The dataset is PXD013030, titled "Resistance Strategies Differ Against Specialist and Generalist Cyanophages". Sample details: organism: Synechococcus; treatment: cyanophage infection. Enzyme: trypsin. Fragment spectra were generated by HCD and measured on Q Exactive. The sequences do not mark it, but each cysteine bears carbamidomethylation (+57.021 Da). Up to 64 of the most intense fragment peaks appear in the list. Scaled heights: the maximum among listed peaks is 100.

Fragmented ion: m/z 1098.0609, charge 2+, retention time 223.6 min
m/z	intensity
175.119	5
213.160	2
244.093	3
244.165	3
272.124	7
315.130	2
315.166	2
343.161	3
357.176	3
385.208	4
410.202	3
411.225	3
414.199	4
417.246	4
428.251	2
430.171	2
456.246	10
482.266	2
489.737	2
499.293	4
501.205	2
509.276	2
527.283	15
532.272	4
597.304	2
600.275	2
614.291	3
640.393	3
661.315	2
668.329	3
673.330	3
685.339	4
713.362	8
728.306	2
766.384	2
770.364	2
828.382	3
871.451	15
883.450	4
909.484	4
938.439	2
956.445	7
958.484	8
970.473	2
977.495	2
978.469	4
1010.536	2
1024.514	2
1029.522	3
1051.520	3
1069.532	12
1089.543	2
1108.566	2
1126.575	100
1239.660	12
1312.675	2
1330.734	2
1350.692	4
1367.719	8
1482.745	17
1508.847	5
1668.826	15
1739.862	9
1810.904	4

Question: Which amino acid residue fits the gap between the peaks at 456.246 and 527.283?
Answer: The separation is 71.037, consistent with alanine (A) at residue mass 71.037.

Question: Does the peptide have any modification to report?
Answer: No, nothing to report.

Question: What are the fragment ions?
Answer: y1 +R 175.119, y3 +LE 417.246, y4 +D 532.272, y5 +E 661.315, y7 +PL 871.451, y8 +S 958.484, y9 +A 1029.522, y10 +P 1126.575, y11 +L 1239.660, y12 +Q 1367.719, y13 +D 1482.745, y14 +W 1668.826, y15 +A 1739.862, y16 +A 1810.904, b3 +GDV 272.124, b4 +L 385.208, b5 +A 456.246, b6 +A 527.283, b7 +W 713.362, b8 +D 828.382, b9 +Q 956.445, b10 +L 1069.532, y10-H2O 1108.566, y12-NH3 1350.692, b6-H2O 509.276, b9-H2O 938.439, b10-H2O 1051.520, a5 428.251, p-NH3++ 1089.543, int(VL) 213.160, int(DQ) 244.093, int(DQL) 357.176, int(WDQ) 430.171

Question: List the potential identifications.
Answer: GDVLAAWDQLPASPLEDLER
Assignment confidence: 0.90

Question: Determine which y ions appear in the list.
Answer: y1, y3, y4, y5, y7, y8, y9, y10, y11, y12, y13, y14, y15 and y16.

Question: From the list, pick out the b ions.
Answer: b3, b4, b5, b6, b7, b8, b9 and b10.

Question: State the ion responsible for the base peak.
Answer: m/z 1126.575 = y10; the last 10 residues (PASPLEDLER), charge 1+.

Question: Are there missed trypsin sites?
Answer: The peptide contains none.